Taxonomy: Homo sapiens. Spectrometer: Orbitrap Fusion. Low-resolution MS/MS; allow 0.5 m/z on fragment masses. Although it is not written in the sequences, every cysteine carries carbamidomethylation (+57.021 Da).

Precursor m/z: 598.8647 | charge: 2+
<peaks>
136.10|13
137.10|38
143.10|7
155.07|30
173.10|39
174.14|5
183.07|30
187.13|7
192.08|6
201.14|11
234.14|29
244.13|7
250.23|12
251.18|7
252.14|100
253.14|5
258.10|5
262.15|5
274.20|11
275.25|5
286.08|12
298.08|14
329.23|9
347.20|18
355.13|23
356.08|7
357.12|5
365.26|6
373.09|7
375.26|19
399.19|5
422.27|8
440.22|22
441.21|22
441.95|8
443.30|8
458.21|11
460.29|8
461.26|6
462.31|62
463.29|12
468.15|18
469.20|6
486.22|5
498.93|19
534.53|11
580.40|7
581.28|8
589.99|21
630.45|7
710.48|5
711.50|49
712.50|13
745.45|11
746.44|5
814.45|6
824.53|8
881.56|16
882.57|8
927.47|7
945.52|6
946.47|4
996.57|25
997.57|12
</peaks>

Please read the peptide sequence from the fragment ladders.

The 2+ precursor ion, m/z 598.8647, has neutral mass 1195.715 Da.

y series | from C-terminus | start H2O + H+ (19.018):
y 155.07: +136.05 = unidentified residues
y 252.14: +97.07 = P
y 365.26: +113.12 = L/I
y 462.31: +97.05 = P
y 711.50: +249.19 = unidentified residues
y 824.53: +113.03 = L/I
y 881.56: +57.03 = G
y 996.57: +115.01 = D
MH+ - last y ion: 200.15 = maybe A + E, or L/I + S, or T + V; order not shown

Beginning at a proton (1.007), read the b ions from the N-terminus:
b2 201.14: +200.13 = maybe A + E, or L/I + S, or T + V; order not shown
b4 373.09: +171.95 = maybe A + T, or D + G; order not shown
b5 486.22: +113.13 = L/I
b 945.52: +459.30 = unidentified residues
Interval from the last b ion to the full peptide (MH+ less H2O): 233.19 = unidentified residues

These singly charged ions give only part of the sequence: <200.13>DGL<249.19>PLP<136.05>. L stands for leucine or isoleucine, which have the same mass.

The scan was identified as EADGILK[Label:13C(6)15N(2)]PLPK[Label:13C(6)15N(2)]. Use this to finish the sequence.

EA weighs 200.080, for the gap of 200.13.
LK[Label:13C(6)15N(2)] weighs 249.193, for the gap of 249.19.
K[Label:13C(6)15N(2)] weighs 136.109, for the gap of 136.05.
Whole peptide: calculated 1195.715 Da, measured 1195.715.

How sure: secure, 99%
Fragment assignments: y1 (155.07), y2 (252.14), y3 (365.26), y4 (462.31), y6 (711.50), y7 (824.53), y8 (881.56), y8++ (441.21), y9 (996.57), y9++ (498.93), y10++ (534.53), b2 (201.14), b4 (373.09), b5 (486.22), b9 (945.52), y1-H2O (137.10), y2-H2O (234.14), y3-H2O (347.20), y5-H2O (580.40), b2-H2O (183.07), b3-H2O (298.08), b4-H2O (355.13), b5-H2O (468.15), b6-H2O (581.28), b8-H2O (814.45), b9-H2O (927.47), a2 (173.10), a5 (458.21), parent-H2O++ (589.99), b4-H2O iso1 (356.08), y4 iso1 (463.29), y6 iso1 (712.50), y8 iso1 (882.57), b9 iso1 (946.47), y9 iso1 (997.57)